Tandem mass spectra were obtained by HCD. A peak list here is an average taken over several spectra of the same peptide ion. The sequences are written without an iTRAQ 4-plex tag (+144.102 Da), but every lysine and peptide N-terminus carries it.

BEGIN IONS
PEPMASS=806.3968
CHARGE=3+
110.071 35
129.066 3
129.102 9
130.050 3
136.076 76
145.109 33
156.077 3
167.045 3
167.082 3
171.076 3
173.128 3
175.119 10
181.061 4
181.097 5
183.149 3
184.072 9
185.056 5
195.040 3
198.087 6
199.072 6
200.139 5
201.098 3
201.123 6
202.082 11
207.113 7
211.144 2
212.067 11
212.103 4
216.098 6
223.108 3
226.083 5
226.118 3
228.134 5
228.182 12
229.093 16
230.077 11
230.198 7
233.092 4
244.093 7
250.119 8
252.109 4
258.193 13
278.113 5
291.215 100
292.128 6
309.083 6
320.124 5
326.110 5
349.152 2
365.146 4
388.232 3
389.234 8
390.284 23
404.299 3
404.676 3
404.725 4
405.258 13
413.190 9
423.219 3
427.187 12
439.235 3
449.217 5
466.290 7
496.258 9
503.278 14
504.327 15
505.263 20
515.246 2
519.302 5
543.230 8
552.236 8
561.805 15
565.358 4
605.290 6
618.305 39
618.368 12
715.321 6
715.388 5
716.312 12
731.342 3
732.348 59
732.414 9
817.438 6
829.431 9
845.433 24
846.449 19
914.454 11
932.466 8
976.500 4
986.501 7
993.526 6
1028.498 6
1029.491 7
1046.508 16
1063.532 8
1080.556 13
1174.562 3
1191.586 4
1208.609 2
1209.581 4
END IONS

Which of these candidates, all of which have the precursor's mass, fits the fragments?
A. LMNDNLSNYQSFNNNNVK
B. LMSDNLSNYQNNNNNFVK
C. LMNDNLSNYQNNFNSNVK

The answer is A.

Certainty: 99%
Ions assigned: 136.076 is immonium Y, 145.109 is intact tag, 173.128 is internal LS-CO, 184.072 is internal SN-H2O, 198.087 is internal QS-H2O, 200.139 is internal NL-CO, 201.098 is internal NN-CO, 201.123 is internal LS, 202.082 is internal SN, 216.098 is internal QS, 228.134 is internal NL, 229.093 is internal NN, 230.077 is internal ND, 230.198 is a_1, 250.119 is internal NY-CO, 258.193 is b_1, 278.113 is internal NY, 291.215 is y_1, 292.128 is internal YQ, 349.152 is internal SFN, 365.146 is internal SNY, 389.234 is b_2, 390.284 is y_2, 503.278 is b_3, 504.327 is y_3, 618.305 is b_4, 618.368 is y_4, 715.321 is b_5-NH3, 715.388 is y_5-NH3, 732.348 is b_5, 732.414 is y_5, 817.438 is a_6, 829.431 is y_6-NH3, 845.433 is b_6, 846.449 is y_6, 914.454 is b_7-H2O, 932.466 is b_7, 976.500 is y_7-NH3, 993.526 is y_7, 1028.498 is b_8-H2O, 1046.508 is b_8, 1063.532 is y_8-NH3, 1080.556 is y_8, 1208.609 is y_9, 1209.581 is b_9